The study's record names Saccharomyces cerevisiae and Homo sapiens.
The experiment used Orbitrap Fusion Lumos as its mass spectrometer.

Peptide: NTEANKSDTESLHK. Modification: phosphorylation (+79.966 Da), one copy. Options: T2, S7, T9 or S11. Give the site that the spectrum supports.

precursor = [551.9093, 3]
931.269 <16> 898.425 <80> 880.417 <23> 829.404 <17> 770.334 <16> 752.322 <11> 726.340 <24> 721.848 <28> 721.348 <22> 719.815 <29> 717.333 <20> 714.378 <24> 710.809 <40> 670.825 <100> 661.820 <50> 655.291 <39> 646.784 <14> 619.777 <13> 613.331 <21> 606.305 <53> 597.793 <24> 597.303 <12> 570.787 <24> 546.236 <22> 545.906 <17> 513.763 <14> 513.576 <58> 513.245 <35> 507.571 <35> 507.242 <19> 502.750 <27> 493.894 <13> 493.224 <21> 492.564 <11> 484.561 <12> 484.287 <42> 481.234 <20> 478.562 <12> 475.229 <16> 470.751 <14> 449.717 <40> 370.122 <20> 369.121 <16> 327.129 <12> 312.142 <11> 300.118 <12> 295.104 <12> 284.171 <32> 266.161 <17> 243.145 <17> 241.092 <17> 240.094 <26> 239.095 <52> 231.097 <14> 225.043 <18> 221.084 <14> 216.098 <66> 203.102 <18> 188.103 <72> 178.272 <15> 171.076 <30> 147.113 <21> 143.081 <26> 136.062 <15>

The modification is located at S7, i.e. NTEANKS[+79.9663]DTESLHK. The evidence from y6 at 714.378 and y7 at 829.404 fits S7 and not T9. y4 at 484.287, y5 at 613.331 and y6 at 714.378 can be explained by S7 but not by S11. It is S7, and not T2, that fits b2 at 216.098, y11^2 at 655.291 and y12^2 at 719.815.

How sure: 99%
Annotation: 147.11 [y1] | 188.10 [a2] | 203.10 [int TE-CO] | 216.10 [b2] | 231.10 [int TE] | 243.15 [int NK] | 266.16 [y2-H2O] | 284.17 [y2] | 327.13 [b3-H2O] | 449.72 [y8-H3PO4^2] | 484.29 [y4] | 513.76 [y9-H3PO4^2] | 545.91 [parent-H2O^3] | 546.24 [parent-NH3^3] | 570.79 [y10-H3PO4^2] | 606.31 [y11-H3PO4^2] | 613.33 [y5] | 619.78 [y10^2] | 646.78 [y11-NH3^2] | 655.29 [y11^2] | 670.83 [y12-H3PO4^2] | 710.81 [y12-H2O^2] | 714.38 [y6] | 719.82 [y12^2] | 721.35 [y13-H3PO4^2] | 721.85 [y13-H3PO4^2 M+1] | 770.33 [y13^2] | 829.40 [y7] | 898.43 [y8-H3PO4]